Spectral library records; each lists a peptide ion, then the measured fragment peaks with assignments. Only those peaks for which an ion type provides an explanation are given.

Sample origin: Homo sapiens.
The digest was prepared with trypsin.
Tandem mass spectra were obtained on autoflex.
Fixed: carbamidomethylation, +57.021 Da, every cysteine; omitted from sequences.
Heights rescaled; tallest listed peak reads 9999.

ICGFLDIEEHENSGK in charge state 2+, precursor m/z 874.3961
478.209[5440] "b4"
591.293[5672] "b5"
671.307[9999] "y6"
706.322[5986] "b6"
737.851[6810] "y13(2+)"
800.344[5008] "y7"
817.860[9118] "y14(2+)"
865.902[6790] "precursor-NH3(2+)"
Match probability: 99%